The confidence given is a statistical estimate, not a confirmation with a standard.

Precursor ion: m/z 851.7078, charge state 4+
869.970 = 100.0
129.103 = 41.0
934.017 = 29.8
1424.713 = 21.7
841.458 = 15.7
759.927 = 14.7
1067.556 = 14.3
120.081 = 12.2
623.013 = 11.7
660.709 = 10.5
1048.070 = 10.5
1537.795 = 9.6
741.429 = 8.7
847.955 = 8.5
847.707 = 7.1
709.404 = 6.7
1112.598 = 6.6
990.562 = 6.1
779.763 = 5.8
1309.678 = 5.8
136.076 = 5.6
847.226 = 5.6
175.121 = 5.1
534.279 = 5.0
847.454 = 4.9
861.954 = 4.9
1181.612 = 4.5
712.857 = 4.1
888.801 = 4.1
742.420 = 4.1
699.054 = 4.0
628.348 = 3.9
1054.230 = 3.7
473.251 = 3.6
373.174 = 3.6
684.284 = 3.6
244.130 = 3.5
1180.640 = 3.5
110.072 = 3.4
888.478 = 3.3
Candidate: SGVEVRLPNDLEDLKGYTSLSLFLQRPNSR (confidence 0.99)
Monoisotopic mass: 3402.7896 Da
Share of listed intensity explained: 85%
Bonds covered: 15 of 29
Species: Homo sapiens
Order not fixed by the main ion series: S1-V3, V5-R6, P8-D10, S19-R26, P27-S29
Labelled peaks: 869.970: y15²⁺, 934.017: y16²⁺, 1424.713: b13, 841.458: y14²⁺, 759.927: y13²⁺, 1067.556: b10, 120.081: Imm-F, 623.013: y16³⁺, 660.709: y17³⁺, 1048.070: y18²⁺, 1537.795: b14, 741.429: b7, 847.955: precursor-NH3⁴⁺ iso2, 847.707: precursor-NH3⁴⁺ iso1, 709.404: y12²⁺, 1112.598: y19²⁺, 990.562: y17²⁺, 779.763: y20³⁺, 1309.678: b12, 136.076: Imm-Y, 175.121: y1, 534.279: b10²⁺, 847.454: precursor-NH3⁴⁺, 861.954: b16²⁺, 712.857: b13²⁺, 699.054: y18³⁺, 628.348: b6, 1054.230: y27³⁺, 473.251: y4, 373.174: b4, 684.284: int(PNDLED), 244.130: b3, 1180.640: b11, 888.478: y23³⁺

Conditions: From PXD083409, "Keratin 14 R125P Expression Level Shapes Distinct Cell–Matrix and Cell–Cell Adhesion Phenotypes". The sample comes from Homo sapiens. Sample conditions: material: integrin adhesion complexes from keratinocytes; time: 72 h culture; extract: DTBP-crosslinked integrin adhesion complex isolation, in-gel trypsin digestion. Peptides were generated by digestion with trypsin. Run on Q Exactive HF.